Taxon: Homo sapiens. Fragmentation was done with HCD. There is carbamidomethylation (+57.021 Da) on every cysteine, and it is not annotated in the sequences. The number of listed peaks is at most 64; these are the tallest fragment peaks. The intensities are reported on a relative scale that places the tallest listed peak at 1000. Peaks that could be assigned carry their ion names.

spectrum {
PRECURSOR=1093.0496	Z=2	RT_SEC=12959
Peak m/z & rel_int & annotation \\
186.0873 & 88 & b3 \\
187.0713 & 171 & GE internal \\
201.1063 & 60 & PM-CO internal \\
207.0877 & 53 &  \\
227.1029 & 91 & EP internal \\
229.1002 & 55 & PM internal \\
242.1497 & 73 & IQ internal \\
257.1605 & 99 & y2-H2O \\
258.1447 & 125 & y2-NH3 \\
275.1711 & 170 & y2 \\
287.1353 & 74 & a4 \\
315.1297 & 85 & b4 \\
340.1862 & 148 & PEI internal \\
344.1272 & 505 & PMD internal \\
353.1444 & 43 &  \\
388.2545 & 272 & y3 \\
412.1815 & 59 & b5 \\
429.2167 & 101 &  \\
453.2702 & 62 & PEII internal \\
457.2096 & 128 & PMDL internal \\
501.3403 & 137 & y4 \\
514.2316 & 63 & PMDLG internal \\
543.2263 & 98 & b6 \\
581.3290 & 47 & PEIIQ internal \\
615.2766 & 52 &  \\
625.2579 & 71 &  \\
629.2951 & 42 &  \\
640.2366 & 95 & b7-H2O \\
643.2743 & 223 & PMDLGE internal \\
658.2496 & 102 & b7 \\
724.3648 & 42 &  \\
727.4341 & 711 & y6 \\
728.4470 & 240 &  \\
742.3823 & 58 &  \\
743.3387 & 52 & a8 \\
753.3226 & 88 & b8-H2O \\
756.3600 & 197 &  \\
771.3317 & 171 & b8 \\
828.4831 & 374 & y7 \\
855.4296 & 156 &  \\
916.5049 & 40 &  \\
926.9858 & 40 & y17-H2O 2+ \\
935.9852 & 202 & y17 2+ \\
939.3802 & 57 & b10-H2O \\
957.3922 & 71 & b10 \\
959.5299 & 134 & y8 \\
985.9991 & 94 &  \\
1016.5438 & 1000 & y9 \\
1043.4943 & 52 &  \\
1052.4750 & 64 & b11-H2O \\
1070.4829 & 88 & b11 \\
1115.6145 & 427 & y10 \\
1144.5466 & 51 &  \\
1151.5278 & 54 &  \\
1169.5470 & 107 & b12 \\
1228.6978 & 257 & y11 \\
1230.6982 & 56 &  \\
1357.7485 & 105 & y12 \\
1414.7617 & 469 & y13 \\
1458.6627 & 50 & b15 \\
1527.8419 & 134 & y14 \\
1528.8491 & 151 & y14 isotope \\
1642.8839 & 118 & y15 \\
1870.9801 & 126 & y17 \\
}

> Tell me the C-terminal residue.
Lysine [K].

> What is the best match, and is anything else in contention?
GAGEPMDLGELVGMTPEIIQK (very high)

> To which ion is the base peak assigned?
Peak m/z 1016.5438 -> y9: the last 9 residues (GMTPEIIQK), charge 1+.